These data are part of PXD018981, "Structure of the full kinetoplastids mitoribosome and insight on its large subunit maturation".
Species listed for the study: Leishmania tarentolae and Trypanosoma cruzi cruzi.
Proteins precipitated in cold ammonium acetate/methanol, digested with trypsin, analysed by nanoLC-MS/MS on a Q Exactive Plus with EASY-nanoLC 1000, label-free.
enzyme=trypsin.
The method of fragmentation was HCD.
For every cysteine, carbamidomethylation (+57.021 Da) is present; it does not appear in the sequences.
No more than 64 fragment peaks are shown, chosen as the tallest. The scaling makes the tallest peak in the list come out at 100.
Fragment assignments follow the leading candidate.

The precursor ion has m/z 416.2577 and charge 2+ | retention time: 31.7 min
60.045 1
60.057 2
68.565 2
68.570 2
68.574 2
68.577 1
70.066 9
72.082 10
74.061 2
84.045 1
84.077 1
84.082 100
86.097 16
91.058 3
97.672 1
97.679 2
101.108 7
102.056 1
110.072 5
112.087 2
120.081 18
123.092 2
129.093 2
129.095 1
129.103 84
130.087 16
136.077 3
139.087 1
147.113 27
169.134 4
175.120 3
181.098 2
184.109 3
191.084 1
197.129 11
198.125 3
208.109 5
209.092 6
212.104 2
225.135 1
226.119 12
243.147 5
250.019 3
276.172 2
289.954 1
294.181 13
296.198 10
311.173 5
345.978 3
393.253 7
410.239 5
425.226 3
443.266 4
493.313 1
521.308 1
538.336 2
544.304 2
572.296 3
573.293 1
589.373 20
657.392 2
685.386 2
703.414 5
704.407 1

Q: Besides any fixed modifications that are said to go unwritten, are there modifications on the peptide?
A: No, there is none to report.

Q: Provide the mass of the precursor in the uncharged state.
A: 830.501 Da, from (m/z − 1.00728) × 2.

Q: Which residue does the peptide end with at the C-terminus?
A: Lysine (K)

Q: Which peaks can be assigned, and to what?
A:
84.082 imm(K-NH3)
129.103 y1-H2O
147.113 y1
589.373 y5
120.081 imm(F)
130.087 y1-NH3
294.181 y2
226.119 b2-NH3
296.198 int PVV
72.082 imm(V)
70.066 imm(P)
393.253 y3
101.108 a1
243.147 b2
311.173 int NPV
703.414 y6
410.239 int NPVV
443.266 int PVVF
538.336 b5
276.172 y2-H2O
225.135 b2-H2O
521.308 b5-NH3

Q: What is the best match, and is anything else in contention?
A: KNPVVFK
Posterior probability: 0.99